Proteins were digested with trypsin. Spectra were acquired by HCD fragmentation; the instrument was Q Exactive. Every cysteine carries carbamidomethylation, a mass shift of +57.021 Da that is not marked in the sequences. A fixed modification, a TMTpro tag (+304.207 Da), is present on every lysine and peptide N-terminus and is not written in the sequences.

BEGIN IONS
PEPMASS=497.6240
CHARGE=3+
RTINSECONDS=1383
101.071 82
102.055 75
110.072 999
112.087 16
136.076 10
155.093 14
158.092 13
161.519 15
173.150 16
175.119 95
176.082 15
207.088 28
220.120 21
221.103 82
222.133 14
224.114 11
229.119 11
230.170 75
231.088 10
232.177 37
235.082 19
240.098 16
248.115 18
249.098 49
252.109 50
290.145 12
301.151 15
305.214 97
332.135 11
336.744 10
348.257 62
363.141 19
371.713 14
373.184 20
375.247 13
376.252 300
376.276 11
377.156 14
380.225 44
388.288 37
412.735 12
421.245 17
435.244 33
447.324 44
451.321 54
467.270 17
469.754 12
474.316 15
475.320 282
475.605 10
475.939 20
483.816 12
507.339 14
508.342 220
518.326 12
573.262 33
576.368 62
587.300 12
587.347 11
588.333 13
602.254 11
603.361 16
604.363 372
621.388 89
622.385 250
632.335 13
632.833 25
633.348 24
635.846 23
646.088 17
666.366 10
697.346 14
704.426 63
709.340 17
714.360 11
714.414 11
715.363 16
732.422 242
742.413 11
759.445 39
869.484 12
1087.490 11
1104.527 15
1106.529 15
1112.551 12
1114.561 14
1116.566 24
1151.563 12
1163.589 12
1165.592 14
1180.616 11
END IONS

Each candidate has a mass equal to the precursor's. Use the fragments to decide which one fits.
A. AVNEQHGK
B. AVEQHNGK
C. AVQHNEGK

B

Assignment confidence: very high, 99%
Fragment matches: 101.071 imm Q | 102.055 imm E | 110.072 imm H | 224.114 internal HN-CO | 229.119 internal VE | 252.109 internal HN | 305.214 cleaved tag | 348.257 a1 | 371.713 y4-NH3^2 | 376.252 b1 | 380.225 y4^2 | 435.244 b5^2 | 447.324 a2 | 451.321 y1 | 475.320 b2 | 508.342 y2 | 576.368 a3 | 604.363 b3 | 622.385 y3 | 704.426 a4 | 714.414 b4-H2O | 732.422 b4 | 742.413 y4-NH3 | 759.445 y4 | 869.484 b5